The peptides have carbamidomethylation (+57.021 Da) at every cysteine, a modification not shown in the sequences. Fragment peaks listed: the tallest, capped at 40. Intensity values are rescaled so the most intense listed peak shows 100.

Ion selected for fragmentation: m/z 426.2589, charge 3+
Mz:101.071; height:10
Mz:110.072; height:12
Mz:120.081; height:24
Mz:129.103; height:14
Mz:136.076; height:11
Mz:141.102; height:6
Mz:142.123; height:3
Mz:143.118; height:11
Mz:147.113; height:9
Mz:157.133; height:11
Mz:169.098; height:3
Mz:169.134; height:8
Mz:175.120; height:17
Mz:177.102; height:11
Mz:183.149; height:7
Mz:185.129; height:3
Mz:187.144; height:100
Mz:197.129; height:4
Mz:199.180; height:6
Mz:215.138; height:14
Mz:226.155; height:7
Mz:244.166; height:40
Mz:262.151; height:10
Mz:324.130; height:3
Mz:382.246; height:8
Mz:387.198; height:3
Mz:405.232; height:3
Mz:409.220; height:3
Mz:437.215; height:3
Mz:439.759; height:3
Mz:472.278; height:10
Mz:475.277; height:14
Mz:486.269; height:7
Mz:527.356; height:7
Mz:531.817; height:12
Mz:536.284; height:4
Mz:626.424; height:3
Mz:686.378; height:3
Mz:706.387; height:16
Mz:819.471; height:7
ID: TIIADHVLGLPK
Conf.: 0.99
Modifications: none
Formula: C59H101N15O16
Mass error: -0.2 ppm
Explained intensity: 60%
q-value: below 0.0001
From protein: Acyl-CoA dehydrogenase (FRAAL3490, Q0RK26)
Location: 397-408
Species: Frankia alni
Measured neutral mass: 1275.755 Da
What each peak is:
- 147.113: y1 +K
- 244.166: y2 +P
- 527.356: y5 +LGL
- 626.424: y6 +V
- 382.246: y7^2 +H
- 439.759: y8^2 +D
- 475.277: y9^2 +A
- 531.817: y10^2 +I
- 215.138: b2 +TI
- 129.103: y1-H2O
- 226.155: y2-H2O
- 197.129: b2-H2O
- 187.144: a2
- 157.133: int. IA-CO
- 185.129: int. IA
- 324.130: int. ADH
- 437.215: int. IADH
- 110.072: H immonium

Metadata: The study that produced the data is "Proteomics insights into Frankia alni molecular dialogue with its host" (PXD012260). Material from Frankia alni ACN14a was analysed. Conditions of this sample: strain: ACN14a. The peptides come from proteins digested with trypsin. The experiment used Q Exactive as its mass spectrometer.